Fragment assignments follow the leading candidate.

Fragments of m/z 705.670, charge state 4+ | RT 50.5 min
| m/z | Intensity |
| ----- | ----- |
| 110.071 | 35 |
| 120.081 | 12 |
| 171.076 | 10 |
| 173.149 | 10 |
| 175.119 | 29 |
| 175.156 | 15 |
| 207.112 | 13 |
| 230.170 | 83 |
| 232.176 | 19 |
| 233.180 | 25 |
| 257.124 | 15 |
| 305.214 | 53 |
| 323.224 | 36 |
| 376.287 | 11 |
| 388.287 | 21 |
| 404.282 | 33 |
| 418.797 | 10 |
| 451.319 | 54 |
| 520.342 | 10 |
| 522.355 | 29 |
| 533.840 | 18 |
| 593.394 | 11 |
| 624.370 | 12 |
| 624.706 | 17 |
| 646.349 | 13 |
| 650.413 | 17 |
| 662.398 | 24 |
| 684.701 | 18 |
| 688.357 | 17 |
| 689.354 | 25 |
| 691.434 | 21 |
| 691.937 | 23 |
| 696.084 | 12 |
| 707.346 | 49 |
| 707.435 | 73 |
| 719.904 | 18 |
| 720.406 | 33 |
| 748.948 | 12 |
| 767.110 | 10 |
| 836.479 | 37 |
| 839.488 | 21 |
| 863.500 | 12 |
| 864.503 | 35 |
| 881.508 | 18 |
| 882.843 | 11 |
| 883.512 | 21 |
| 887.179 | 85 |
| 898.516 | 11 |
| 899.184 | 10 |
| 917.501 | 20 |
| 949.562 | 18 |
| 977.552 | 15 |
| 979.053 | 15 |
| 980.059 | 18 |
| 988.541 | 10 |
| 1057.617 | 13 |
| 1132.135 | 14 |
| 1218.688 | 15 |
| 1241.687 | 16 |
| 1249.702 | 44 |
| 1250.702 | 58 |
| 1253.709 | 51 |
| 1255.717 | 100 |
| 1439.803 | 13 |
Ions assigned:
451.32 → y_1 +K[TMTpro]
522.36 → y_2 +A
593.39 → y_3 +A
650.41 → y_4 +G
707.44 → y_5 +G
836.48 → y_6 +E
949.56 → y_7 +L
691.43 → y_8++ +K[TMTpro]
748.95 → y_9++ +D
404.28 → b_1 +[TMTpro]-V
418.80 → b_2++ +K[TMTpro]
533.84 → b_4++ +ET
719.90 → b_7++ +QED
624.37 → b_8+++ +K[TMTpro]
376.29 → a_1
257.12 → GGAA internal
305.21 → cleaved tag
624.71 → b_8+++ M+1
691.94 → y_8++ M+1
First choice: [TMTpro]-VK[TMTpro]ETQEDK[TMTpro]LEGGAAK[TMTpro]
Est. probability: 99%
PTMs: a TMTpro tag on the N-terminus, a TMTpro tag on K2, a TMTpro tag on K8 and a TMTpro tag on K15; Formula: C99[13C]28H215N23[15N]8O38; Explained intensity: 30%; Bonds covered: 12 of 14

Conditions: Sample from Homo sapiens. Proteolytic enzyme: trypsin. MS instrument: Orbitrap Exploris 480 | fragmentation: HCD.